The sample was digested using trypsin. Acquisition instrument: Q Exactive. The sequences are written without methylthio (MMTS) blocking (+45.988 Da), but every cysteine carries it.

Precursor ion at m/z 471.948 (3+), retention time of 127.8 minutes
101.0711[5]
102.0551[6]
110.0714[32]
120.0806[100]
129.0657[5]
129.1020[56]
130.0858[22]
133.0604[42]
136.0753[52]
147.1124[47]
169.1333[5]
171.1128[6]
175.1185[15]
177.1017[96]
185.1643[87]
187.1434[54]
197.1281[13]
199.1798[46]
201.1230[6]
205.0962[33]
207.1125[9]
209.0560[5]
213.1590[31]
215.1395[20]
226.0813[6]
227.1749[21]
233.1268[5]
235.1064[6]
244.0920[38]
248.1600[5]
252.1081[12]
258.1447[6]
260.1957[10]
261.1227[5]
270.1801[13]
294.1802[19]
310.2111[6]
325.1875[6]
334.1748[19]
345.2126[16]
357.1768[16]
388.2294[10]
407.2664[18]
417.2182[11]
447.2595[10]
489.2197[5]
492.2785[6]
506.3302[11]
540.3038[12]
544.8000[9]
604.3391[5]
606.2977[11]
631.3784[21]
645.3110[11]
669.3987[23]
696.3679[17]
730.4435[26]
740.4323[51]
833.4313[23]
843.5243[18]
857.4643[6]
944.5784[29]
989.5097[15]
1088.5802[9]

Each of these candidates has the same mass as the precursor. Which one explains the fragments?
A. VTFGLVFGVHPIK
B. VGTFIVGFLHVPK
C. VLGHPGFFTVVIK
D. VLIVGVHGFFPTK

D (VLIVGVHGFFPTK). b and y ions matched: 3 for A, 3 for B, 4 for C and 11 for D.

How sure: 0.99
Fragment annotation:
| m/z | ion |
|---|---|
| 110.0714 | H immonium |
| 120.0806 | F immonium |
| 129.1020 | y1-H2O |
| 130.0858 | y1-NH3 |
| 147.1124 | y1 |
| 185.1643 | a2 |
| 213.1590 | b2 |
| 248.1600 | y2 |
| 270.1801 | internal IVG |
| 345.2126 | y3 |
| 417.2182 | y7 2+ |
| 489.2197 | internal HGFF |
| 492.2785 | y4 |
| 544.8000 | y10 2+ |
| 696.3679 | y6 |
| 833.4313 | y7 |
| 989.5097 | y9 |
| 1088.5802 | y10 |
Probable second peptide in the scan: GFAYVLFK (2+, m/z 472.77): b2 205.0962, y2 294.1802, y3 407.2664, y4 506.3302, y5 669.3987, y6 740.4323